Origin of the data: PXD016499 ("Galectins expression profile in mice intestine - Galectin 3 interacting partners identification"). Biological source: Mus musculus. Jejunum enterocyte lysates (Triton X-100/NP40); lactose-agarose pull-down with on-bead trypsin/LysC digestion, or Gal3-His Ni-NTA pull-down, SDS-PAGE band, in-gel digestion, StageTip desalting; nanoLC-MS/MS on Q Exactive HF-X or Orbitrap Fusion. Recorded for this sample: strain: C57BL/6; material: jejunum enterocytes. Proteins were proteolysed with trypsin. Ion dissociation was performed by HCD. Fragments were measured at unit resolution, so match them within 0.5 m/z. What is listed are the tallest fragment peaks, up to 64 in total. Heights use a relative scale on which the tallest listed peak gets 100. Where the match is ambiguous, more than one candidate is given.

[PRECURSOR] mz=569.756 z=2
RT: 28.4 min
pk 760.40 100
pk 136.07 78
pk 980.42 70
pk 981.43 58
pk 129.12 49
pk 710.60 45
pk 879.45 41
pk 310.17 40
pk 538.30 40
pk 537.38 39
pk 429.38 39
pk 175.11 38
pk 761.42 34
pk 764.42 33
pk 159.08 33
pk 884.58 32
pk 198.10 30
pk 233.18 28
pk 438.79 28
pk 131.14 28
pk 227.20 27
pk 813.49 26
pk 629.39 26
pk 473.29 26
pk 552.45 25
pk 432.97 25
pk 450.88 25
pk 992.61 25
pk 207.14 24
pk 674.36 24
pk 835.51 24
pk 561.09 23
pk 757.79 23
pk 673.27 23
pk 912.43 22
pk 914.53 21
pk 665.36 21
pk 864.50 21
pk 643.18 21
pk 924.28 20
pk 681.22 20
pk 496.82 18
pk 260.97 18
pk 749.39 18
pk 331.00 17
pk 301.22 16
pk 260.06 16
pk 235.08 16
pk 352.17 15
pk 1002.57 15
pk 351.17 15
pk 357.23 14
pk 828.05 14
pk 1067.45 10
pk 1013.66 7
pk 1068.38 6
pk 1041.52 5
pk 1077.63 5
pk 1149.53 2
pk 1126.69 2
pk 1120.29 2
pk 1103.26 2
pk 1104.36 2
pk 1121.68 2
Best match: ASGYSFTDYK
How sure: very high
Monoisotopic mass: 1137.4979 Da
Share of listed intensity explained: 33%
Precursor neutral mass: 1137.497 Da
Order not fixed by the main ion series: G3-Y4, F6-D8, Y9-K10
Explained peaks:
129.12 → y1-18
131.14 → a2
136.07 → imm Y
159.08 → b2
198.10 → b3-18
310.17 → y2
351.17 → a4
561.09 → prec-18^2
673.27 → y5
760.40 → y6
761.42 → y6 13C
980.42 → y8
1067.45 → y9
1068.38 → y9 13C